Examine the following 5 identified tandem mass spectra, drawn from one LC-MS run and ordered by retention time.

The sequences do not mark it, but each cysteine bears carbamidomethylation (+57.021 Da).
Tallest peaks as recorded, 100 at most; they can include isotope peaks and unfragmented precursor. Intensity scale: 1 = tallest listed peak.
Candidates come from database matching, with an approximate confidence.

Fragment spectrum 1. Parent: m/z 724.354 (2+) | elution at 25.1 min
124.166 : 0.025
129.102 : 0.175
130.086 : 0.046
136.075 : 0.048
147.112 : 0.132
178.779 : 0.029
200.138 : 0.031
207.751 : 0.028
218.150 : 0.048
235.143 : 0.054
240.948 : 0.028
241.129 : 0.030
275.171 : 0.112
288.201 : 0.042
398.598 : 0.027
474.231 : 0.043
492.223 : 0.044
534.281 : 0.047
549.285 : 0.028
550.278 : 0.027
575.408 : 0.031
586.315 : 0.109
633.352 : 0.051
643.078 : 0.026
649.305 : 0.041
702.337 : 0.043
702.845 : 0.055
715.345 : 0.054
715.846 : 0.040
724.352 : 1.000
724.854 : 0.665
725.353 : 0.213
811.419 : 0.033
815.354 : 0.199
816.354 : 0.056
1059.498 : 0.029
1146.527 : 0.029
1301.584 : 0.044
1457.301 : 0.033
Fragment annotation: 724.35 [p++], 724.85 [p++ iso1], 725.35 [p++ iso2], 815.35 [b(7)+], 129.10 [y(1)-H2O+], 147.11 [y(1)+], 275.17 [y(3)+], 816.35 [b(7)+ iso1], 715.35 [p-H2O++], 633.35 [y(7)+], 218.15 [y(2)+], 534.28 [y(6)+], 130.09 [y(1)-NH3+], 492.22 [b(9)-H2O++], 1301.58 [b(13)+], 474.23 [b(4)+], 715.85 [p-H2O++ iso1], 200.14 [y(2)-H2O+], 241.13 [b(2)-NH3+]
Likeliest peptide: TRDTPEDVSTAGAK
Est. probability: 90%
Bonds covered: 6 of 13 | Species: Saccharomyces cerevisiae

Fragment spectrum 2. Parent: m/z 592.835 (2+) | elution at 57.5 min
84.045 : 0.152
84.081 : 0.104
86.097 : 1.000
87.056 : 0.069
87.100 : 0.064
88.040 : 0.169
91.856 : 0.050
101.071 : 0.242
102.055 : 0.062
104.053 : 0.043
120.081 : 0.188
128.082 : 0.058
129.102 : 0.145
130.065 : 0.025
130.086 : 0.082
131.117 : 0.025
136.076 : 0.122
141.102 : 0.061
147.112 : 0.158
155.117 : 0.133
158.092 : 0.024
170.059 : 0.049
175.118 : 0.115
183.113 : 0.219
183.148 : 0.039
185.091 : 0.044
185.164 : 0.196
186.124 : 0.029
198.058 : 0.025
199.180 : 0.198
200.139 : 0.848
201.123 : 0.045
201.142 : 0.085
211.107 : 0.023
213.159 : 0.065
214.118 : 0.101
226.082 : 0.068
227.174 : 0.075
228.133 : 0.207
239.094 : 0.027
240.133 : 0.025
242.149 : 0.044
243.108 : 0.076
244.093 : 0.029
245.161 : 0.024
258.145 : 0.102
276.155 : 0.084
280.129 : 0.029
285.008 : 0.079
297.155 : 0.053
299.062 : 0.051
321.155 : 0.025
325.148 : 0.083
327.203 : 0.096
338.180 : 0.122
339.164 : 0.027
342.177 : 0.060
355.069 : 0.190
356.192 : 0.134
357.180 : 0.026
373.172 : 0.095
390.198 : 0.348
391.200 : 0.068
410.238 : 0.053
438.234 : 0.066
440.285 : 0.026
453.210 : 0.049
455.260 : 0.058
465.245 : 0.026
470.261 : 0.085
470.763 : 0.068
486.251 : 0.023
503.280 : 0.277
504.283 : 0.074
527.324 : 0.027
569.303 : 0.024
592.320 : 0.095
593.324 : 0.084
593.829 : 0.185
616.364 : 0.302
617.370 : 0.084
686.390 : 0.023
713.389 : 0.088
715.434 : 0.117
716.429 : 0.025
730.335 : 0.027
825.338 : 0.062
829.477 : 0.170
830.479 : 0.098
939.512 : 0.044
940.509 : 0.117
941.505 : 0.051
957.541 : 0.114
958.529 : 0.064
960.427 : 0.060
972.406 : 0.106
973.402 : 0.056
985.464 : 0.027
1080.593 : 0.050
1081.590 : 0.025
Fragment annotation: 86.10 [L/I immonium], 200.14 [a(2)+], 390.20 [y(3)+], 616.36 [y(5)+], 503.28 [y(4)+], 101.07 [Q immonium], 228.13 [b(2)+], 199.18 [int. II-CO], 185.16 [int. VI-CO], 829.48 [y(7)+], 147.11 [y(1)+], 84.05 [E-H2O immonium], 129.10 [y(1)-H2O+], 356.19 [b(3)+], 338.18 [b(3)-H2O+], 940.51 [y(8)-NH3+], 715.43 [y(6)+], 957.54 [y(8)+], 84.08 [K-NH3 immonium], 258.15 [y(2)-H2O+], 214.12 [int. NV], 830.48 [y(7)+ iso1], 327.20 [int. NVI], 373.17 [y(3)-NH3+], 470.26 [y(8)-H2O++], 201.14 [a(2)+ iso1], 617.37 [y(5)+ iso1], 276.16 [y(2)+], 130.09 [y(1)-NH3+], 243.11 [int. QN], 227.17 [int. II], 504.28 [y(4)+ iso1], 87.06 [a(1)+], 226.08 [int. NE-H2O], 470.76 [y(8)-H2O++ iso1], 391.20 [y(3)+ iso1], 213.16 [int. VI], 87.10 [L/I immonium iso1], 102.06 [E immonium], 342.18 [int. QNV], 455.26 [int. LQNV], 941.51 [y(8)-NH3+ iso1], 453.21 [b(4)-NH3+], 242.15 [int. LQ], 244.09 [int. NE], 186.12 [int. NV-CO], 339.16 [b(3)-NH3+], 440.29 [int. NVII], 569.30 [b(5)+], 486.25 [y(4)-NH3+], 211.11 [b(2)-NH3+]
Likeliest peptide: NLQNVIINEK
Est. probability: 99%
Bonds covered: 8 of 9 | Species: Saccharomyces cerevisiae

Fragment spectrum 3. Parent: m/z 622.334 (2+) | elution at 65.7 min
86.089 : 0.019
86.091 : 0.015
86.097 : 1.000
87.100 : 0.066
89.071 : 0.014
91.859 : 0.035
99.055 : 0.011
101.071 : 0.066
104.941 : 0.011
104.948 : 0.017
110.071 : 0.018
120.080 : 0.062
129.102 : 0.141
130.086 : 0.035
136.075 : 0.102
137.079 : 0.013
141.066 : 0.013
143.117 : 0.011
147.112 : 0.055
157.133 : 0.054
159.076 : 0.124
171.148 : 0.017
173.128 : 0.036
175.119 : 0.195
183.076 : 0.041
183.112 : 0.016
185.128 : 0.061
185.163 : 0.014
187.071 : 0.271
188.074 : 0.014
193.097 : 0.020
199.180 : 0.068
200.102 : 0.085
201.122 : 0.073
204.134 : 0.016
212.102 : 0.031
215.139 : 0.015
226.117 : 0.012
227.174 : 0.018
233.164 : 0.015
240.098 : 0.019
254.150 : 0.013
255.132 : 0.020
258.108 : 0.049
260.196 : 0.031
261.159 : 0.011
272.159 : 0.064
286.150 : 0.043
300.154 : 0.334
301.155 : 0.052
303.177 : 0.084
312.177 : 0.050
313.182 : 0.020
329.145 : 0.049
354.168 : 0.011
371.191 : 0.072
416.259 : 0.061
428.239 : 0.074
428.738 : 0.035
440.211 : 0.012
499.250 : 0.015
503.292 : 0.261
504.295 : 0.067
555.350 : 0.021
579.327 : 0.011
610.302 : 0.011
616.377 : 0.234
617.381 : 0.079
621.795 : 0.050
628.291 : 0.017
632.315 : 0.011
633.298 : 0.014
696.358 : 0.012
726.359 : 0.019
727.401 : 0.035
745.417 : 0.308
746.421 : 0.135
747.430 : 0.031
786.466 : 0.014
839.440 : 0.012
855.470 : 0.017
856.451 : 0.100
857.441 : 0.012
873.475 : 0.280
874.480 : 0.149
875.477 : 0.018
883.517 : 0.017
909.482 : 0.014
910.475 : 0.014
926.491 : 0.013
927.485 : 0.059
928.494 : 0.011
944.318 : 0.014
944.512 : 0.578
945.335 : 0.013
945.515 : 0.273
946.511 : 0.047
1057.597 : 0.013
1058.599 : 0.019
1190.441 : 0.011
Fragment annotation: 86.10 [L/I immonium], 944.51 [y(8)+], 300.15 [b(3)+], 745.42 [y(6)+], 873.48 [y(7)+], 945.52 [y(8)+ iso1], 187.07 [b(2)+], 503.29 [y(4)+], 616.38 [y(5)+], 175.12 [y(1)+], 874.48 [y(7)+ iso1], 746.42 [y(6)+ iso1], 159.08 [a(2)+], 856.45 [y(7)-NH3+], 200.10 [int. AQ], 303.18 [y(2)+], 617.38 [y(5)+ iso1], 428.24 [y(7)-H2O++], 201.12 [int. LS], 371.19 [b(4)+], 504.30 [y(4)+ iso1], 87.10 [L/I immonium iso1], 101.07 [Q immonium], 272.16 [a(3)+], 185.13 [int. AI], 416.26 [y(3)+], 927.49 [y(8)-NH3+], 157.13 [int. AI-CO], 301.16 [b(3)+ iso1], 329.15 [int. AQE], 258.11 [int. QE], 946.51 [y(8)+ iso2], 286.15 [y(2)-NH3+], 173.13 [int. LS-CO], 727.40 [y(6)-H2O+], 428.74 [y(7)-H2O++ iso1], 747.43 [y(6)+ iso2], 240.10 [int. QE-H2O], 875.48 [y(7)+ iso2], 628.29 [b(6)+], 855.47 [y(7)-H2O+], 183.11 [int. LS-H2O], 499.25 [b(5)+], 188.07 [b(2)+ iso1], 1057.60 [y(9)+], 928.49 [y(8)-NH3+ iso1]
Likeliest peptide: DAIAQELSLQR
Est. probability: 99%
Bonds covered: 9 of 10 | Species: Saccharomyces cerevisiae

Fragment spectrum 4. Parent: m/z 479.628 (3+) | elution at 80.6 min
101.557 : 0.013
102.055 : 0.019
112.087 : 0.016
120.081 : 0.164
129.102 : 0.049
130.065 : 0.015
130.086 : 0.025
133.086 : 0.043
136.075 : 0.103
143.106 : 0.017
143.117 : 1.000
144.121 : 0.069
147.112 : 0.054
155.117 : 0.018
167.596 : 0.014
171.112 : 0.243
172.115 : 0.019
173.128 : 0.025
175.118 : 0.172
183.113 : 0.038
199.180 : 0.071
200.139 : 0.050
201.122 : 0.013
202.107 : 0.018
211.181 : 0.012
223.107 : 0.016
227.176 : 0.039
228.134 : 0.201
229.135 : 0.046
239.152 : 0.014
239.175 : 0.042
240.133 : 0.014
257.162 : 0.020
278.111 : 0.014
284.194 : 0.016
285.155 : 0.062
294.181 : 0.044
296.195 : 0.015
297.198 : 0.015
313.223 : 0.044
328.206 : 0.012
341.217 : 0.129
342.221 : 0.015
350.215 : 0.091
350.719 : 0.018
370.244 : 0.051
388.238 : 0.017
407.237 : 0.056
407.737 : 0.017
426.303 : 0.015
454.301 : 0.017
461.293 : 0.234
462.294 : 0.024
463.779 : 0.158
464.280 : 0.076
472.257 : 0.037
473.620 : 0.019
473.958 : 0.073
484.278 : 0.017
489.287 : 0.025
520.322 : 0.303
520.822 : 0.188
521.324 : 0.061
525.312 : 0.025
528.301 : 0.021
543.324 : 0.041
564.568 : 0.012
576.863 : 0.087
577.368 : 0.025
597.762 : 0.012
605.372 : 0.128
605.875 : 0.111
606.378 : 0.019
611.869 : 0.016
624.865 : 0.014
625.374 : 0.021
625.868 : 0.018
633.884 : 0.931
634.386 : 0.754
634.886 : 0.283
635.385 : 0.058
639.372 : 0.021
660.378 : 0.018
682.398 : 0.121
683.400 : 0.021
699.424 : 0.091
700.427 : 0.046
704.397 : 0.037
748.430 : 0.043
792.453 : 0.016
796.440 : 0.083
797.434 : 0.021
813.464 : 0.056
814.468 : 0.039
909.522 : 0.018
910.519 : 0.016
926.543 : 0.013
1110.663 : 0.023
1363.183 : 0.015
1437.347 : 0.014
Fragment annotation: 143.12 [a(2)+], 633.88 [y(12)++], 634.39 [y(12)++ iso1], 520.32 [y(9)++], 634.89 [y(12)++ iso2], 171.11 [b(2)+], 228.13 [b(3)+], 520.82 [y(9)++ iso1], 175.12 [y(1)+], 463.78 [y(8)++], 341.22 [int. LLN], 605.37 [y(11)++], 682.40 [y(6)-NH3+], 605.88 [y(11)++ iso1], 350.22 [y(6)++], 699.42 [y(6)+], 576.86 [y(10)++], 796.44 [y(7)-NH3+], 464.28 [y(8)++ iso1], 199.18 [int. IL-CO], 144.12 [a(2)+ iso1], 285.16 [b(4)+], 521.32 [y(9)++ iso2], 635.39 [y(12)++ iso3], 813.46 [y(7)+], 407.24 [y(7)++], 200.14 [a(3)+], 229.14 [b(3)+ iso1], 700.43 [y(6)+ iso1], 227.18 [int. IL], 814.47 [y(7)+ iso1], 472.26 [y(4)-NH3+], 577.37 [y(10)++ iso1], 525.31 [int. PITGR], 489.29 [y(4)+], 625.37 [y(12)-NH3++], 683.40 [y(6)-NH3+ iso1], 257.16 [a(4)+], 606.38 [y(11)++ iso2], 473.62 [p-H2O+++], 172.12 [b(2)+ iso1], 350.72 [y(6)++ iso1], 909.52 [y(8)-NH3+], 454.30 [int. ILLN], 407.74 [y(7)++ iso1], 388.24 [y(3)+], 284.19 [int. GIL], 910.52 [y(8)-NH3+ iso1], 112.09 [R-NH3 immonium], 342.22 [int. LLN iso1], 926.54 [y(8)+]
Likeliest peptide: GLGGILLNPITGRR
Est. probability: 99%
Bonds covered: 10 of 13 | Species: Saccharomyces cerevisiae

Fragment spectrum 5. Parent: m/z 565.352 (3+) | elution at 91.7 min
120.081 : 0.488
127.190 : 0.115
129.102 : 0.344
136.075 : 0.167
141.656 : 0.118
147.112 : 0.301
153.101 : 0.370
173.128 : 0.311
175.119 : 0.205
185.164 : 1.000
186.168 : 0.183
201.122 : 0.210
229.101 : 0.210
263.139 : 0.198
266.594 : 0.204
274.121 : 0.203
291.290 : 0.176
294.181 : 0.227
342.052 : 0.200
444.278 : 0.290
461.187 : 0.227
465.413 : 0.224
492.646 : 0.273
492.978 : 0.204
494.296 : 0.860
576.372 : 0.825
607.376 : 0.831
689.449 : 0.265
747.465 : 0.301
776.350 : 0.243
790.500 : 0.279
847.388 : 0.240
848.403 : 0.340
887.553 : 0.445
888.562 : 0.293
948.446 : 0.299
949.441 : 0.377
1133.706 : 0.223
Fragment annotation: 494.30 [b(5)+], 607.38 [int. PPVSLL], 576.37 [y(5)+], 887.55 [y(8)+], 129.10 [y(1)-H2O+], 173.13 [a(2)+], 747.47 [y(14)++], 147.11 [y(1)+], 888.56 [y(8)+ iso1], 444.28 [y(8)++], 790.50 [y(7)+], 689.45 [y(6)+], 294.18 [int. PPV], 201.12 [b(2)+]
Likeliest peptide: LSPPVSLLPTISTLKK
Est. probability: 90%
Bonds covered: 7 of 15 | Species: Saccharomyces cerevisiae

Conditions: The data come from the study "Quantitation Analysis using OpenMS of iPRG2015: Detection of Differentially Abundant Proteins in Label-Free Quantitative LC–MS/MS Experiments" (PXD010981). Sample organism: Saccharomyces cerevisiae. Conditions of this sample: strain: S288c (ATCC 204508); material: tryptic digest of whole cells with spiked-in protein digests; spike-in mixture: sample 1. Protease for the digest: trypsin. For these measurements the instrument was Q Exactive and fragmentation was done by HCD.